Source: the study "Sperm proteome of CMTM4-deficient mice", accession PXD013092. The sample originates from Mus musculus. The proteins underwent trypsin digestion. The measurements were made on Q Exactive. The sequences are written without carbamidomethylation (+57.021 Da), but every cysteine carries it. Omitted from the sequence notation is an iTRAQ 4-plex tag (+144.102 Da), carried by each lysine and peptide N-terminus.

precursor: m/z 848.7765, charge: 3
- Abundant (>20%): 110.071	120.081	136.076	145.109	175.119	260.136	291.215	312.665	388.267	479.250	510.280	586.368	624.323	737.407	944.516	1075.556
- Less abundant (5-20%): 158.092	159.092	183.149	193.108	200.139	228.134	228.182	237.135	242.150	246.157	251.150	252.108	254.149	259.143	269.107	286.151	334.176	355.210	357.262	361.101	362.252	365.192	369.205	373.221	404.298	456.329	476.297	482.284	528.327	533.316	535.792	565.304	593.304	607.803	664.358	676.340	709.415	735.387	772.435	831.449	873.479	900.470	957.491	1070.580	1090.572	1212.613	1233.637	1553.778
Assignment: DIHNIYGLYVHMATADGLIQR
How sure: confident
Elemental formula: C111[13C]3H178N31[15N]O32S | Calculated mass: 2543.3077 Da | Backbone bonds with an ion: 16 of 20 | Taxon: Mus musculus | Measured neutral mass: 2543.308 Da | Residues whose order the peaks leave open: A15-D16, G17-Q20
Annotation: 110.07 -> immonium H; 586.37 -> y5; 136.08 -> immonium Y; 624.32 -> b4; 175.12 -> y1; 944.52 -> y9; 1075.56 -> y10; 145.11 -> cleaved tag; 479.25 -> b7²⁺; 312.67 -> b4²⁺; 260.14 -> b1; 737.41 -> b5; 510.28 -> b3; 873.48 -> y8; 355.21 -> b2-H2O; 957.49 -> b7; 1212.61 -> y11; 482.28 -> a3; 369.21 -> b5²⁺; 1070.58 -> b8; 269.11 -> HM internal; 373.22 -> b2; 334.18 -> IYG internal; 286.15 -> y2-NH3; 772.44 -> y7; 237.14 -> VH internal; 900.47 -> b6; 251.15 -> IH internal; 200.14 -> NI-CO internal; 535.79 -> b8²⁺; 735.39 -> b11²⁺; 252.11 -> HN internal; 709.42 -> a5; 365.19 -> IHN internal; 158.09 -> y1-NH3; 1233.64 -> b9; 242.15 -> IQ internal; 228.13 -> NI internal